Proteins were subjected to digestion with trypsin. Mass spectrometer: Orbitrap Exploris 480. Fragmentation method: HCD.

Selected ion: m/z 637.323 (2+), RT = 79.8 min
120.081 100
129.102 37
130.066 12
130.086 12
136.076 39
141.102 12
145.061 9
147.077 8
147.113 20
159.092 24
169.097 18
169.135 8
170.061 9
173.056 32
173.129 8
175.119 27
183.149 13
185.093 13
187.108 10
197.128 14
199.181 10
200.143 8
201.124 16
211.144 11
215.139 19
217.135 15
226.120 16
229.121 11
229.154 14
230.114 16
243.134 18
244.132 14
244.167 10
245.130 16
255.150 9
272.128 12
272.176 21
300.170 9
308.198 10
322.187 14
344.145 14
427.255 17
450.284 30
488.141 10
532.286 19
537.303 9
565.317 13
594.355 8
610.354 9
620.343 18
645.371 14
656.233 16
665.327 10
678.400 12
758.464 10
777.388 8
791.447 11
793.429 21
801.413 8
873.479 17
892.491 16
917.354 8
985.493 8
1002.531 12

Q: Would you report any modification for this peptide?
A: Yes, this peptide has carbamylation on the N-terminus.

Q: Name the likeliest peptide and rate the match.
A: (+43.01)-EVEDLLTQQR (confidence 90%)

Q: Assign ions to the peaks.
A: 175.12 (y1); 532.29 (y4); 645.37 (y5); 758.46 (y6); 873.48 (y7); 1002.53 (y8); 173.06 (b1); 272.13 (b2); 985.49 (y8-NH3); 145.06 (a1); 244.13 (a2)

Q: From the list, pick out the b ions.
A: b1 and b2.

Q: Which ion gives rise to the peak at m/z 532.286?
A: m/z 532.286 is assigned as y4, that is, the last 4 residues (TQQR), charge 1+.

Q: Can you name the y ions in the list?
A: y1, y4, y5, y6, y7 and y8.